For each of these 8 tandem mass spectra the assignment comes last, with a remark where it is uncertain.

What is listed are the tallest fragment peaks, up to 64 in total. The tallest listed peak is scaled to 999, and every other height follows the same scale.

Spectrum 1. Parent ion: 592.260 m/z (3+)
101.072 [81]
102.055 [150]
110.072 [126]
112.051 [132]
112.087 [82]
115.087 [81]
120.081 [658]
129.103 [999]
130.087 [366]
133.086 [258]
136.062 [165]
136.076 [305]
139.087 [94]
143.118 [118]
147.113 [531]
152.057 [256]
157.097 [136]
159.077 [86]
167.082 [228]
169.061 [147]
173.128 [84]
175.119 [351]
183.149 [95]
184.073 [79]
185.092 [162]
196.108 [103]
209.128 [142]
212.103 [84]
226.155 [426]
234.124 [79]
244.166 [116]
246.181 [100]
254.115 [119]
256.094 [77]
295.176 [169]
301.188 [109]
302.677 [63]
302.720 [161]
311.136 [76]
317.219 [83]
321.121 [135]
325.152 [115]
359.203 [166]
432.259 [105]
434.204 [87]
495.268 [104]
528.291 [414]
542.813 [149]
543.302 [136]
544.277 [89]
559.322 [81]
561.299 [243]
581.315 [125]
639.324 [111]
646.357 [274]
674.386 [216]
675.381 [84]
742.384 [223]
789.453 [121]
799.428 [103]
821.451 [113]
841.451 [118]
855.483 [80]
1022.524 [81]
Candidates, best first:
1. EGSGS(ph)PSASNFLEREK (favoured)
2. EGS(ph)GSPSASNFLEREK (outside chance)
The fragments leave the site open.
Assignments, assuming the first: 129.103: y1-18; 120.081: immonium F; 147.113: y1; 130.087: y1-17; 561.299: y4; 674.386: y5; 102.055: a1; 169.061: b2-18; 821.451: y6; 639.324: y11^2; 432.259: y3; 544.277: y4-17; 159.077: a2; 112.087: immonium R-17; 1022.524: y8; 256.094: b3-18

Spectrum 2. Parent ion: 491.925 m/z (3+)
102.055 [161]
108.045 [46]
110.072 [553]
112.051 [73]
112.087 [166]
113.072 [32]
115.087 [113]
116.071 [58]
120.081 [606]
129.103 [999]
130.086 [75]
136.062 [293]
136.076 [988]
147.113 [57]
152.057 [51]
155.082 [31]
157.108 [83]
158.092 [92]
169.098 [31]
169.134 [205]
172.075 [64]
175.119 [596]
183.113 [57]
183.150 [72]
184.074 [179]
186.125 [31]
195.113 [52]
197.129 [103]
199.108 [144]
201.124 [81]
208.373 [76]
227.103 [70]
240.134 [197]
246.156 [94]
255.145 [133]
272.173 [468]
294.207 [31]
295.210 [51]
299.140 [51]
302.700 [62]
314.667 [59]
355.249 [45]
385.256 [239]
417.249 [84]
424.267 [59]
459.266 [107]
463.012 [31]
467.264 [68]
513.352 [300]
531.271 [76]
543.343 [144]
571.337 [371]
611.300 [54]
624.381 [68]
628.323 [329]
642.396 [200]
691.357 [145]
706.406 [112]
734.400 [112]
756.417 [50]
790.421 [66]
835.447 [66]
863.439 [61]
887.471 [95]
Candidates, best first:
1. RVVS(ph)FYEKLPR (secure)
Assignments: 136.076: immonium Y; 120.081: b2-17^2; 175.119: y1; 272.173: y2; 571.337: b5-98; 513.352: y4; 385.256: y3; 642.396: y5; 112.087: immonium R-17; 102.055: immonium E; 255.145: y2-17; 734.400: b6-98; 459.266: precursor-98^3; 158.092: y1-17; 157.108: y1-18; 624.381: y5-18; 863.439: b7-98; 424.267: b4-98; 355.249: b3

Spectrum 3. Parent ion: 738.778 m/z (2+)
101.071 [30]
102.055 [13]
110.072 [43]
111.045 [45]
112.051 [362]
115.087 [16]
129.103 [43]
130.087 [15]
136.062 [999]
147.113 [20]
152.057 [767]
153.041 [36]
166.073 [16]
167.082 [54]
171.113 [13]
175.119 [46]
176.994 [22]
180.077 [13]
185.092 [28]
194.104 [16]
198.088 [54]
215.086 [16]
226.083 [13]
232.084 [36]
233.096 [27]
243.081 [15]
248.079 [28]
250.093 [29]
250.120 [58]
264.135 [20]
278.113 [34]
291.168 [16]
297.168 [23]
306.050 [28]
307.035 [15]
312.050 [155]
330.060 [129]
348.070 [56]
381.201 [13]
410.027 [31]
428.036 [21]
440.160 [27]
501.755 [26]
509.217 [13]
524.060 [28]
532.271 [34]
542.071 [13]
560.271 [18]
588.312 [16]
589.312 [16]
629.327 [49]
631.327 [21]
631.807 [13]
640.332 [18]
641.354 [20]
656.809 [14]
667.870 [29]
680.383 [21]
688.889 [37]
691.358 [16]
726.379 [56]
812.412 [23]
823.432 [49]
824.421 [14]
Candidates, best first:
1. EMQS(ph)PPPS(ph)ATGSK (uncertain)
2. EMQS(ph)PPPSAT(ph)GSK (outside chance)
3. EMQS(ph)PPPSATGS(ph)K (outside chance)
The fragments leave the site open.
Assignments, assuming the first: 726.379: y8-98; 629.327: y7-98; 823.432: y9-98; 129.103: y1-18; 532.271: y6-98; 101.071: immonium Q; 233.096: a2; 147.113: y1; 291.168: y3; 130.087: y1-17; 243.081: b2-18; 102.055: a1

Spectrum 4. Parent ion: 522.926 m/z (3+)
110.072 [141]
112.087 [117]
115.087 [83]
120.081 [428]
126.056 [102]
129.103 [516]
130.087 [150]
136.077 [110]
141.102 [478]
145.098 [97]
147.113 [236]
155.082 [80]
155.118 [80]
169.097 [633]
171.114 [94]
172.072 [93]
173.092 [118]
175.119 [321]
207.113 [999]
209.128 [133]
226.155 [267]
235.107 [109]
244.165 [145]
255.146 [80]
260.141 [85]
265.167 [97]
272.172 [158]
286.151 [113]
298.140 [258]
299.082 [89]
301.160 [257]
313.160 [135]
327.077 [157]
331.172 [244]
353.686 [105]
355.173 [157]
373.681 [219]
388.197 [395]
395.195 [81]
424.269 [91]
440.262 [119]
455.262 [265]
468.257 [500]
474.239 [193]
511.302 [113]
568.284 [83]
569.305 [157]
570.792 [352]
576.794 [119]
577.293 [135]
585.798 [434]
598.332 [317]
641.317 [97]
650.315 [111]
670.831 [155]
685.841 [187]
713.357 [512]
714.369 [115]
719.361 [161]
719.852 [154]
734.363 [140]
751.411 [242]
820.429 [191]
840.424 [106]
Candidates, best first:
1. RES(ph)LLGNGTNNIAK (probable)
2. RESLLGNGT(ph)NNIAK (outside chance)
The fragments leave the site open.
Assignments, assuming the first: 129.103: y1-18; 468.257: b4-98; 147.113: y1; 355.173: b3-98; 130.087: y1-17; 112.087: immonium R-17; 286.151: b2; 641.317: y12^2

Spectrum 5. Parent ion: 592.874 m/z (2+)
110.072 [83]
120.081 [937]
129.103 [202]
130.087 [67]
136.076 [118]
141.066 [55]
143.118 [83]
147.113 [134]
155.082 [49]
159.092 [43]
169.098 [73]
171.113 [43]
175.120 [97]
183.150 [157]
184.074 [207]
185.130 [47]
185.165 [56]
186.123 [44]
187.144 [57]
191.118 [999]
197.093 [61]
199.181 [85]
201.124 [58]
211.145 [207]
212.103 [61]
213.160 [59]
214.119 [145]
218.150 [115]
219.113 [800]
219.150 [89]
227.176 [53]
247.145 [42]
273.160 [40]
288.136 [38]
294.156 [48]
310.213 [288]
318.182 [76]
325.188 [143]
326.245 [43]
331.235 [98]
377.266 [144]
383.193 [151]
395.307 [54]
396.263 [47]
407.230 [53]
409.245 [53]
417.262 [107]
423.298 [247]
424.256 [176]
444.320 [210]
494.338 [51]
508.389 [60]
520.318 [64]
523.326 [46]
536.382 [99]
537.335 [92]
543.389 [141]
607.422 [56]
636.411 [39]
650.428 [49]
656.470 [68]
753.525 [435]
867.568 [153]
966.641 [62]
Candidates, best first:
1. AFVNPLVLLAK (secure)
Assignments: 191.118: a2; 120.081: immonium F; 219.113: b2; 753.525: y7; 310.213: int. PLV; 423.298: int. PLVL; 444.320: y4; 211.145: int. PL; 129.103: y1-18; 424.256: int. VNPL; 183.150: int. PL-28; 867.568: y8; 214.119: int. VN; 377.266: y7^2; 325.188: int. NPL; 543.389: y5; 147.113: y1; 218.150: y2; 536.382: int. PLVLL; 331.235: y3; 219.150: int. FV-28; 199.181: int. LL-28; 318.182: b3; 656.470: y6; 130.087: y1-17; 966.641: y9; 212.103: int. NP; 213.160: int. LV; 201.124: y2-17; 185.165: int. LV-28; 607.422: int. PLVLLA; 227.176: int. LL; 185.130: int. LA; 186.123: int. VN-28; 326.245: int. LVL; 247.145: int. FV

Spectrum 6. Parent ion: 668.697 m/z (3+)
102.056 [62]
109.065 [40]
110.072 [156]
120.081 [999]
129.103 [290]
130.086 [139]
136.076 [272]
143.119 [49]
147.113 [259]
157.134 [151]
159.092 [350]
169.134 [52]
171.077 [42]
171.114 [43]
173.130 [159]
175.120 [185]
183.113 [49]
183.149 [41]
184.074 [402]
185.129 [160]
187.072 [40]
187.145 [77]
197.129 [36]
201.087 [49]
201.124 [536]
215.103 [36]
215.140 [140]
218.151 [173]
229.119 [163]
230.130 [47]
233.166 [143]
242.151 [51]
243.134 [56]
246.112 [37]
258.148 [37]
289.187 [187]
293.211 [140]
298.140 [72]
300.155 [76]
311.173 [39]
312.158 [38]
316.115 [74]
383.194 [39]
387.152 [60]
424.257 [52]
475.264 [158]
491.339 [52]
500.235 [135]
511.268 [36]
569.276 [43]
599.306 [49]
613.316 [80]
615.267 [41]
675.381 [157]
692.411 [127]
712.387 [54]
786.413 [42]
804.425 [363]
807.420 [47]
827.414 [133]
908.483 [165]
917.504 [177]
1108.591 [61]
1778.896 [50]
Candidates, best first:
1. LAEDALVDLFIESLWAAK (secure)
Assignments: 120.081: immonium F; 201.124: y2-17; 804.425: y7; 159.092: immonium W; 129.103: y1-18; 147.113: y1; 289.187: y3; 917.504: y8; 218.151: y2; 229.119: int. DL; 185.129: b2; 475.264: y4; 675.381: y6; 157.134: a2; 215.140: int. IE-28; 130.086: y1-17; 500.235: b5; 827.414: b8; 613.316: b6; 300.155: int. DAL; 316.115: int. AED; 102.056: immonium E; 387.152: int. AEDA; 243.134: int. IE; 712.387: b7; 201.087: int. AE; 786.413: y7-18; 187.072: int. DA; 215.103: int. VD

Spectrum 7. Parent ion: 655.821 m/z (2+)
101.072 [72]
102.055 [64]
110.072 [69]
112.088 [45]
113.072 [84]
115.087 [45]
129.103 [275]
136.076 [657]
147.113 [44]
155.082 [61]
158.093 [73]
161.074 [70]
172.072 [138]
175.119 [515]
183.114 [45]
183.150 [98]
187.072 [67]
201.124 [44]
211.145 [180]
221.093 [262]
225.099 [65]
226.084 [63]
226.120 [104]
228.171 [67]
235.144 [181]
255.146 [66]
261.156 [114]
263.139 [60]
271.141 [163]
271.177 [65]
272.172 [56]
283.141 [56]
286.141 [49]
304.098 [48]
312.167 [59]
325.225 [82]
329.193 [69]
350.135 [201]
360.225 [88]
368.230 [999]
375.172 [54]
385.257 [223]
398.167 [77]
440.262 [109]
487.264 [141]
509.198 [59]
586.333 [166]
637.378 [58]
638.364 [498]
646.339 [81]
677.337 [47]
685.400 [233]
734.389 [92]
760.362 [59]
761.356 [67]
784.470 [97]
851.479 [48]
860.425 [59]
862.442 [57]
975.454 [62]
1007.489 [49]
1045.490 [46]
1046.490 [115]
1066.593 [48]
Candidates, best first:
1. YGEVQTC(cam)IVNK (secure)
Assignments: 136.076: immonium Y; 129.103: y1-18; 221.093: b2; 350.135: b3; 261.156: y2; 734.389: y6; 360.225: y3; 101.072: immonium Q; 102.055: immonium E; 862.442: y7; 147.113: y1

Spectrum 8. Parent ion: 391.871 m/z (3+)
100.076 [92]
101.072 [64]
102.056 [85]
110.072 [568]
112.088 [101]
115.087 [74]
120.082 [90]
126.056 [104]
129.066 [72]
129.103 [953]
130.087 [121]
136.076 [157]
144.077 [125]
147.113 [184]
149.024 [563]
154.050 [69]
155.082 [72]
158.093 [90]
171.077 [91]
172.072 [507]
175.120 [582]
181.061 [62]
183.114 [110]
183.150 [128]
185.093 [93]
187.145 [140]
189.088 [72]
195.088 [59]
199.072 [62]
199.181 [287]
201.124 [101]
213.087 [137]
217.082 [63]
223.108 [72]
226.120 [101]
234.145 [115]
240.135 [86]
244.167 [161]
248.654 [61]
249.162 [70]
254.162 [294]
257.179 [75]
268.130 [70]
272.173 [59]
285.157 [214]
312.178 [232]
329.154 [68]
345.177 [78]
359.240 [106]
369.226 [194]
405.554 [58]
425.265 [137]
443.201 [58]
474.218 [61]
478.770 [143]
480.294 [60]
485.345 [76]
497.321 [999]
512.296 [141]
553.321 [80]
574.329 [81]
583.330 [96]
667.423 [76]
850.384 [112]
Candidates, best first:
1. IIPDEKDESK (probable)
Assignments: 129.103: y1-18; 199.181: a2; 147.113: y1; 130.087: y1-17; 234.145: y2; 850.384: y7; 102.056: immonium E; 345.177: y3-18; 474.218: y8^2

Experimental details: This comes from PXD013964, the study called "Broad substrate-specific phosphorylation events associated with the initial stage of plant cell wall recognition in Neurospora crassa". The sample derives from Neurospora crassa. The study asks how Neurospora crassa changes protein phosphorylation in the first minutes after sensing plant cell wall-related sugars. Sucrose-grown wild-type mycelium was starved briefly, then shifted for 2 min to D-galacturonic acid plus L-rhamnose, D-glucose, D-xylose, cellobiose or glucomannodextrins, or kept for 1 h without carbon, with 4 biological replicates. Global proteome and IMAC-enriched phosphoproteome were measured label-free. The proteins had been digested by trypsin. Instrument: Q Exactive.